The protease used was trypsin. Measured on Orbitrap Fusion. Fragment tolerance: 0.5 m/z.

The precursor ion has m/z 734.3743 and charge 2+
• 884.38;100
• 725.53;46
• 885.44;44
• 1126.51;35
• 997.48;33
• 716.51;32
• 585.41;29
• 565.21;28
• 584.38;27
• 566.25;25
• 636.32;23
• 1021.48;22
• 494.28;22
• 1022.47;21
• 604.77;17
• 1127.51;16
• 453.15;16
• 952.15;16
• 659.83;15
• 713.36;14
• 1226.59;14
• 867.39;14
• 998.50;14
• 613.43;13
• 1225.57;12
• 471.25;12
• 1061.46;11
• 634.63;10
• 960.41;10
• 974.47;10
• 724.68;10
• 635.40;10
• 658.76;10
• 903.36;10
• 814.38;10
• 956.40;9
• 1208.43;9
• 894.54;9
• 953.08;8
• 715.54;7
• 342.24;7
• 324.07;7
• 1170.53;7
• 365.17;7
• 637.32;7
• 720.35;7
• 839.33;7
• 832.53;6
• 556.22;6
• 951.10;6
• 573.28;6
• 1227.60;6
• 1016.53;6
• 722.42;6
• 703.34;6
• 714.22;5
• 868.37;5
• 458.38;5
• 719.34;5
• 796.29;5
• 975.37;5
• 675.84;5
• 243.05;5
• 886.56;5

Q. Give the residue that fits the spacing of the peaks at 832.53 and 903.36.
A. It works out to 70.83, which fits alanine (A) (residue mass 71.04).

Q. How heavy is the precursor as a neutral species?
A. Neutral mass: 1466.734 Da; formula: (m/z − 1.00728) × 2.

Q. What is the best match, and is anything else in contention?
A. ELVEIFTAAEMSK
Probability correct: 0.99
Competing matches: none

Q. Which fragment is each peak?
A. 365.17 (y3), 494.28 (y4), 565.21 (y5), 636.32 (y6), 884.38 (y8), 997.48 (y9), 1126.51 (y10), 1225.57 (y11), 613.43 (y11^2), 243.05 (b2), 342.24 (b3), 471.25 (b4), 584.38 (b5), 832.53 (b7), 903.36 (b8), 974.47 (b9), 719.34 (y7-18), 720.35 (y7-17), 867.39 (y8-17), 324.07 (b3-18), 453.15 (b4-18), 713.36 (b6-18), 814.38 (b7-18), 956.40 (b9-18), 556.22 (a5), 703.34 (a6), 725.53 (precursor-18^2), 637.32 (y6 13C), 714.22 (b6-18 13C), 868.37 (y8-17 13C), 885.44 (y8 13C), 975.37 (b9 13C), 998.50 (y9 13C), 1127.51 (y10 13C)

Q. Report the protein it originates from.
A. Uncharacterized protein (KP509_33G063600, A0A8T2QQI0), residues 137 to 149.